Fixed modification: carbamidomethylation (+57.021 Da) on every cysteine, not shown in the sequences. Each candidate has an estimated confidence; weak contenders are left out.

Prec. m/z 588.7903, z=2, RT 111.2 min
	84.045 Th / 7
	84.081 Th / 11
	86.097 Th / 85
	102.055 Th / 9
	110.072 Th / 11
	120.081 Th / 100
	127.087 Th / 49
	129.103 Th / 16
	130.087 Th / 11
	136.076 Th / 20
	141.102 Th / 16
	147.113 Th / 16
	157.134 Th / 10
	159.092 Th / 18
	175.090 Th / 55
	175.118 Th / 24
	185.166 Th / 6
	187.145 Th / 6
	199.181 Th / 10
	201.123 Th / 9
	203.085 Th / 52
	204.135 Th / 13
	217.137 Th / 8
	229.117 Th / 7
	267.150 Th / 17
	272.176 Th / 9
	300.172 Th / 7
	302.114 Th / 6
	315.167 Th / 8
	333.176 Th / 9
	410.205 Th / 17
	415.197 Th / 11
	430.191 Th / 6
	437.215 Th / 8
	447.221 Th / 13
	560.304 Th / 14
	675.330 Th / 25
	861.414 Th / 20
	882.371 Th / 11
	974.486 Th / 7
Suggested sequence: AMLWDLNEGK
Estimated confidence: very high, 99%
Modifications: none; Formula: C52H81N13O16S; Precursor error: +1.3 ppm; Bonds covered: 8 of 9; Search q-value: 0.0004; Observed mass: 1175.566 Da; Cleavage: one end was not made by the enzyme
Fragment annotation: 84.045 imm(E-H2O), 84.081 imm(K-NH3), 86.097 imm(L/I), 102.055 imm(E), 129.103 y(1)-H2O+, 130.087 y(1)-NH3+, 147.113 y(1)+, 159.092 imm(W), 175.090 a(2)+, 201.123 int. DL-CO, 203.085 b(2)+, 204.135 y(2)+, 229.117 int. DL, 272.176 int. LW-CO, 300.172 int. LW, 302.114 int. WD, 315.167 y(3)-H2O+, 333.176 y(3)+, 415.197 int. LWD, 430.191 y(4)-NH3+, 447.221 y(4)+, 560.304 y(5)+, 675.330 y(6)+, 861.414 y(7)+, 974.486 y(8)+

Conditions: Organisms in this study: Caenorhabditis elegans and Homo sapiens. Proteolysis: trypsin. Data were collected with HCD fragmentation on Q Exactive HF.